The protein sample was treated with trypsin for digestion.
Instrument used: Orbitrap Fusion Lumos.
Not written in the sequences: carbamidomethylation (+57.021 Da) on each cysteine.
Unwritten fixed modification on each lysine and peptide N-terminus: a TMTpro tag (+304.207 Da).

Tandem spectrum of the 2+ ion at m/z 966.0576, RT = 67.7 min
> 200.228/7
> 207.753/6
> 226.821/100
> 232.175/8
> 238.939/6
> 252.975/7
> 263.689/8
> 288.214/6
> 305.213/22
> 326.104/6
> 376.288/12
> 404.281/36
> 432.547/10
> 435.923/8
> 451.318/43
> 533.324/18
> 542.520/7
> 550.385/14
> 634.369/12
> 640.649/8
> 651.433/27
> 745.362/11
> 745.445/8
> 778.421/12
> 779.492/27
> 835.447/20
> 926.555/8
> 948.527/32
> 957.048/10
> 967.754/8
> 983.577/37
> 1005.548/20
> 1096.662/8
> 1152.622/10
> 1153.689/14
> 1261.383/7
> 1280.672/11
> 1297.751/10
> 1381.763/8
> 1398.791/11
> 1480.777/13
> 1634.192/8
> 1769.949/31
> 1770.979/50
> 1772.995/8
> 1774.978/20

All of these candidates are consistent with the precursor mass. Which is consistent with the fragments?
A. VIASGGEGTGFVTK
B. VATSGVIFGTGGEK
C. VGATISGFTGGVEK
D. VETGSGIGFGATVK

D fits best. Matching b and y ions: 5 for A, 3 for B, 3 for C and 20 for D.

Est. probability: 99%
Fragment matches:
451.318: y1+
550.385: y2+
651.433: y3+
779.492: y5+
926.555: y6+
983.577: y7+
1096.662: y8+
1153.689: y9+
1297.751: y11+
1398.791: y12+
404.281: b1+
533.324: b2+
634.369: b3+
778.421: b5+
835.447: b6+
948.527: b7+
1005.548: b8+
1152.622: b9+
1280.672: b11+
1480.777: b13+
1381.763: y12-NH3+
376.288: a1+
957.048: precursor-H2O++
305.213: cleaved tag